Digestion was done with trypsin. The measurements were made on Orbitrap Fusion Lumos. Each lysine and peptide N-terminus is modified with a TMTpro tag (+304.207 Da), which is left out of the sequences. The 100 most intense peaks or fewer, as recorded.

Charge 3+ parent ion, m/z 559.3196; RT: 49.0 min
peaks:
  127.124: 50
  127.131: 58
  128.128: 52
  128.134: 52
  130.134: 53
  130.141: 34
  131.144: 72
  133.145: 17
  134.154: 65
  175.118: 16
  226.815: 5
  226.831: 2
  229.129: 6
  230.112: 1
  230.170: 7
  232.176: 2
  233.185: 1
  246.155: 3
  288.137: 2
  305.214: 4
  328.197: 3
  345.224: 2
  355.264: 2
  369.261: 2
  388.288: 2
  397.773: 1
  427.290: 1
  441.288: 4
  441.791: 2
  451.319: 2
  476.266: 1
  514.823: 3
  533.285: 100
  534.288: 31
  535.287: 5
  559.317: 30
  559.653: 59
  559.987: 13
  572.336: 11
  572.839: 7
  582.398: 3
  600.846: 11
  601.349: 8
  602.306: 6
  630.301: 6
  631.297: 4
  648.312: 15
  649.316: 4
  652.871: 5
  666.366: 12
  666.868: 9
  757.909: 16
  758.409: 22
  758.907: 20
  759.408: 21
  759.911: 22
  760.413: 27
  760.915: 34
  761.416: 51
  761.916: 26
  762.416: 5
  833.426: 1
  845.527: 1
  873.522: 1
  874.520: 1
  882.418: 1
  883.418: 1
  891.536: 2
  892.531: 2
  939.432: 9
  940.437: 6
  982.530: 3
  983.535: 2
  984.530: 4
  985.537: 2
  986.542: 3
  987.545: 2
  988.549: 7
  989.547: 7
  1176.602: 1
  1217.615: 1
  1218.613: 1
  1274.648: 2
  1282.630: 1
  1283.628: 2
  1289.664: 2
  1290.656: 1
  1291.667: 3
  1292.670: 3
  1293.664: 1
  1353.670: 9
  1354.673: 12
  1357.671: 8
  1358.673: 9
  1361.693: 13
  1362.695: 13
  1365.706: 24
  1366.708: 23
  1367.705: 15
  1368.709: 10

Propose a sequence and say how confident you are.
KGSFN[Deamidated]GMVAR
Estimated probability: 0.99
Other candidates: none found

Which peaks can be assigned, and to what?
reporter at 127.124; reporter at 127.131; reporter at 128.128; reporter at 128.134; reporter at 130.134; reporter at 130.141; reporter at 131.144; reporter at 133.145; reporter at 134.154; y1 at 175.118; y2-NH3 at 229.129; y2 at 246.155; internal GMV at 288.137; tag ion at 305.214; y3-NH3 at 328.197; y3 at 345.224; b1^2 at 369.261; b2^2 at 397.773; b3^2 at 441.288; b3^2 isotope at 441.791; y4 at 476.266; b4^2 at 514.823; y5 at 533.285; y5 isotope at 534.288; y5 2nd isotope at 535.287; precursor^3 at 559.317; precursor^3 isotope at 559.653; precursor^3 2nd isotope at 559.987; b5^2 at 572.336; b5^2 isotope at 572.839; b6^2 at 600.846; b6^2 isotope at 601.349; y6 at 648.312; y6 isotope at 649.316; b7^2 at 666.366; b7^2 isotope at 666.868; y8 at 882.418; y8 isotope at 883.418; y9 at 939.432; y9 isotope at 940.437

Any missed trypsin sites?
1, located after K1.

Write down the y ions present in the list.
y1, y2, y3, y4, y5, y6, y8 and y9.

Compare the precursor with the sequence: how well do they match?
The m/z should be 559.3197 in theory, so the error is -0.2 ppm.

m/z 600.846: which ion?
The signal at m/z 600.846 is annotated b6^2: the first 6 residues (KGSFNG), charge 2+.